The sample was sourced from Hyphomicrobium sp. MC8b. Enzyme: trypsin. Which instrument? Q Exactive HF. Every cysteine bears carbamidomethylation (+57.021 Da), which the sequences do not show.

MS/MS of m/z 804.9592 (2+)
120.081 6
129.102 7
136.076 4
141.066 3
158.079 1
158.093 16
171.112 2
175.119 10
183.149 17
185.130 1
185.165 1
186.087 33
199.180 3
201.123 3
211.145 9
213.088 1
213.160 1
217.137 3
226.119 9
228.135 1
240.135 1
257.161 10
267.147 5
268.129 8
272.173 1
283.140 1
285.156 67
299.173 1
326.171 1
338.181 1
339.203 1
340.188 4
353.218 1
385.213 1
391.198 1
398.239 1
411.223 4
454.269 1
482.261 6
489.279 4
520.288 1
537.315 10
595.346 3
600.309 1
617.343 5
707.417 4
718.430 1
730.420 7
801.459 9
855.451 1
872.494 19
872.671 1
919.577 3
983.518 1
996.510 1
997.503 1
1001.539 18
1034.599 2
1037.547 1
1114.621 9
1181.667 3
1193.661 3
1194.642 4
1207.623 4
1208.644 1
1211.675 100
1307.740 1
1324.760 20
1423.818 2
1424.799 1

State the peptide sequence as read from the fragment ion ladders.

At charge 2+, a precursor m/z of 804.9592 gives a neutral mass of 1607.904 Da.

y-ion series, C-terminus onward, starting at 19.018 (water plus a proton):
y1 175.119: +156.101 = R
y ion 489.279: +314.160 = possibly K + W (order not shown)
y ion 617.343: +128.064 = Q
y ion 730.420: +113.077 = L/I
y ion 801.459: +71.039 = A
y ion 872.494: +71.035 = A
y ion 1001.539: +129.045 = E
y ion 1114.621: +113.082 = L/I
y ion 1211.675: +97.054 = P
y ion 1324.760: +113.085 = L/I
y ion 1423.818: +99.058 = V
MH+ minus the last y ion: 185.09 = possibly A + N, or G + Q (order not shown)

Start at 1.007 (a proton) and follow the b series from the N-terminus:
b2 186.087: +185.080 = possibly A + N, or G + Q (order not shown)
b3 285.156: +99.069 = V
b4 398.239: +113.083 = L/I

Result: <185.080>VLPLEAALQ<314.160>R, incomplete where a mass is shown. Each L may be isoleucine.

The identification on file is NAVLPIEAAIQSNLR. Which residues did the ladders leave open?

Gap 185.080 -> NA (185.080)
Gap 314.160 -> SNL (314.159)
The peptide's calculated mass is 1607.900 Da.

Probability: 99%
Matched peaks:
158.093 → a2
171.112 → internal AV
175.119 → y1
183.149 → internal LP-28
185.130 → internal AI
185.165 → internal VL-28
186.087 → b2
211.145 → internal LP
213.160 → internal VL
228.135 → internal NL
257.161 → a3
267.147 → b3-18
268.129 → b3-17
285.156 → b3
340.188 → internal PIE
398.239 → b4
411.223 → internal PIEA
482.261 → internal PIEAA
489.279 → y4
595.346 → internal PIEAAI
600.309 → y5-17
617.343 → y5
730.420 → y6
801.459 → y7
872.494 → y8
983.518 → y9-18
1001.539 → y9
1114.621 → y10
1193.661 → y11-18
1194.642 → y11-17
1211.675 → y11
1307.740 → y12-17
1324.760 → y12
1423.818 → y13